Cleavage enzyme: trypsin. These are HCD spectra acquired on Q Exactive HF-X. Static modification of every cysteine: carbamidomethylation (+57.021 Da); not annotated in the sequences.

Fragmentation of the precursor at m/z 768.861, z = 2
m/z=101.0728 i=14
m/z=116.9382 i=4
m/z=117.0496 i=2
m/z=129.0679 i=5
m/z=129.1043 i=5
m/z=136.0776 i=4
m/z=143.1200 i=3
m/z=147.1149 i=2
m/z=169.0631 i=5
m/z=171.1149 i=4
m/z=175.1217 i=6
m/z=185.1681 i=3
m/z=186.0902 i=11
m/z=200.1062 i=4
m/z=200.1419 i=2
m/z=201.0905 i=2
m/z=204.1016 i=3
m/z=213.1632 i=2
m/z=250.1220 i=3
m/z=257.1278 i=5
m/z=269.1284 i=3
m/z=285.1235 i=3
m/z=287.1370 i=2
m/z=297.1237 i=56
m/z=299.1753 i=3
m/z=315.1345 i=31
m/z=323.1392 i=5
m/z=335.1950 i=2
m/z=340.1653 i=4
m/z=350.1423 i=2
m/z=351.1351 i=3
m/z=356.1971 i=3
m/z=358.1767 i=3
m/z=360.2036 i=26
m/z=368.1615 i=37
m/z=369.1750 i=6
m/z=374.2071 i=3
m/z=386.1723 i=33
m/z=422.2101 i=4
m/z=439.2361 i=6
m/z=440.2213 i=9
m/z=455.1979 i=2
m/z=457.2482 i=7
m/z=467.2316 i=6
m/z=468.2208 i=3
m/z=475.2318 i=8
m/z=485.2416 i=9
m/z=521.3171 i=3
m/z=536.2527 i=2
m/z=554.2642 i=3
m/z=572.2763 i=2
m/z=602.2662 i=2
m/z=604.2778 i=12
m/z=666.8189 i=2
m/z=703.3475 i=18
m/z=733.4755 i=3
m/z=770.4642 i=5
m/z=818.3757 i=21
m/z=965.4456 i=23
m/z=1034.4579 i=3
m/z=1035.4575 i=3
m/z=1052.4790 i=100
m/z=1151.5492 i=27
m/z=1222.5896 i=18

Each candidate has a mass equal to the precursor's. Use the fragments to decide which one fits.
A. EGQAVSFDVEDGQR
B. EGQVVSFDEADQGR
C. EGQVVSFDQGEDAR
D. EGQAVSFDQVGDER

Which one? A, EGQAVSFDVEDGQR.

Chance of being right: 99%
Peak annotations: 101.0728 (Q immonium), 143.1200 (int(AV-28)), 169.0631 (b(2)-18), 171.1149 (int(AV)), 175.1217 (y(1)), 186.0902 (int(GQ)), 200.1062 (int(QA)), 257.1278 (int(GQA)), 287.1370 (a(3)), 297.1237 (b(3)-18), 299.1753 (int(QAV)), 315.1345 (b(3)), 350.1423 (int(SFD)), 356.1971 (int(GQAV)), 358.1767 (a(4)), 360.2036 (y(3)), 368.1615 (b(4)-18), 386.1723 (b(4)), 457.2482 (a(5)), 467.2316 (b(5)-18), 468.2208 (b(5)-17), 475.2318 (y(4)), 485.2416 (b(5)), 554.2642 (b(6)-18), 572.2763 (b(6)), 604.2778 (y(5)), 666.8189 (y(12)-18(2+)), 703.3475 (y(6)), 818.3757 (y(7)), 965.4456 (y(8)), 1035.4575 (y(9)-17), 1052.4790 (y(9)), 1151.5492 (y(10)), 1222.5896 (y(11))